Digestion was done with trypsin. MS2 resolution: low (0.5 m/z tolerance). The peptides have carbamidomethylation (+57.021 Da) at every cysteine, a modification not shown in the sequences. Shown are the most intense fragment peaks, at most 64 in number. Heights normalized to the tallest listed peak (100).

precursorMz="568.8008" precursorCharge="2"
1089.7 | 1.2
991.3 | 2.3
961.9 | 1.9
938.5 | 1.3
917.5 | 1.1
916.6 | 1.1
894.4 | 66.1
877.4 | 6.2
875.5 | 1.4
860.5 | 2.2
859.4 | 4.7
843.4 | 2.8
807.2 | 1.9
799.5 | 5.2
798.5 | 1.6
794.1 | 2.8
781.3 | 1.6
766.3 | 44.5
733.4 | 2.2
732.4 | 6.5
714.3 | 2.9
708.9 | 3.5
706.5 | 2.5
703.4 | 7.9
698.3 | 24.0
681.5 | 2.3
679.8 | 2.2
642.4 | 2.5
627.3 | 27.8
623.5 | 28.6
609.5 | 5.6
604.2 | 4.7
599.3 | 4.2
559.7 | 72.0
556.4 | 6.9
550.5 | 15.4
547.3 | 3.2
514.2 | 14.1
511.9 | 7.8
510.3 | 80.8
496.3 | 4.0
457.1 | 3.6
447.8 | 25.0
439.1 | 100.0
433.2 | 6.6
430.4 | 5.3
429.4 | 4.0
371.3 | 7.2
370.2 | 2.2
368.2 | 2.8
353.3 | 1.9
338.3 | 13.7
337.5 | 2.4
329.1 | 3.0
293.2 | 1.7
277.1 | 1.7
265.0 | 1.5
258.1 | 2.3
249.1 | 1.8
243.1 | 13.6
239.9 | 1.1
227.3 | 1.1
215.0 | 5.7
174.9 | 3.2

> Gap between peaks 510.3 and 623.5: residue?
The match is leucine or isoleucine (L/I): gap 113.2, residue mass 113.1.

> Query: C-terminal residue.
Arginine (R)

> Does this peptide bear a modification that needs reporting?
Yes, as follows: methylation on E4.

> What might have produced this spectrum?
LEQE[Methyl]IATYR
Conf.: 90%

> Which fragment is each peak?
| m/z | ion |
|---|---|
| 174.9 | y1 |
| 243.1 | b2 |
| 338.3 | y2 |
| 371.3 | b3 |
| 439.1 | y3 |
| 447.8 | y7++ |
| 496.3 | b4-H2O |
| 510.3 | y4 |
| 514.2 | b4 |
| 559.7 | precursor-H2O++ |
| 599.3 | a5 |
| 623.5 | y5 |
| 627.3 | b5 |
| 698.3 | b6 |
| 766.3 | y6 |
| 799.5 | b7 |
| 877.4 | y7-NH3 |
| 894.4 | y7 |

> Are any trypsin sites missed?
No missed sites.

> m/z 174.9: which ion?
m/z 174.9 corresponds to y1, i.e. the last residue (R), charge 1+.